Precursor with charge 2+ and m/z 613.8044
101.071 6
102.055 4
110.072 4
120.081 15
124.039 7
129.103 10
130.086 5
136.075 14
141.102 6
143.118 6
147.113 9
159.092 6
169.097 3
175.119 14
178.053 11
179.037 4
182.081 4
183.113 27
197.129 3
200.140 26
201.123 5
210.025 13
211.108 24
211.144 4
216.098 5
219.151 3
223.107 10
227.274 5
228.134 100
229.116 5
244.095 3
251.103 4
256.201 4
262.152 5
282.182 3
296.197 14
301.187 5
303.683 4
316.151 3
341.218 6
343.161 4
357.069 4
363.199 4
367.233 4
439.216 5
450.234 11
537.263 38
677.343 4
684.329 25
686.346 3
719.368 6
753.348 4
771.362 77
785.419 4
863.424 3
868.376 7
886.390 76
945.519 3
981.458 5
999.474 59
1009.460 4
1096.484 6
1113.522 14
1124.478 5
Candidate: LNLDSFSSTSR (very strong)
Theoretical neutral mass: 1225.5939 Da
Explained intensity: 69%
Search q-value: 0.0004
Source protein: Protein transport protein Sec16A (Sec16a, E9QAT4)
Residues: 390-400
Protein's organism: Mus musculus
Measured neutral mass: 1225.594 Da
Residues whose order the peaks leave open: none
Peaks accounted for:
228.134 → b2
771.362 → y7
886.390 → y8
999.474 → y9
537.263 → y5
200.140 → a2
684.329 → y6
211.108 → b2-NH3
120.081 → imm. F
1113.522 → y10
175.119 → y1
450.234 → y4
868.376 → y8-H2O
1096.484 → y10-NH3
341.218 → b3
981.458 → y9-H2O
262.152 → y2
439.216 → b4-NH3
201.123 → int(LD-CO)
229.116 → int(LD)
343.161 → int(NLD)
363.199 → y3
753.348 → y7-H2O
316.151 → int(LDS)

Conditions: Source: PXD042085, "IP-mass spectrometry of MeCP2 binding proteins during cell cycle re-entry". The analysed material came from Mus musculus. The sample: strain: NIH3T3; material: cells; time: 9 hours. Protease: trypsin. The mass spectrometer was Q Exactive.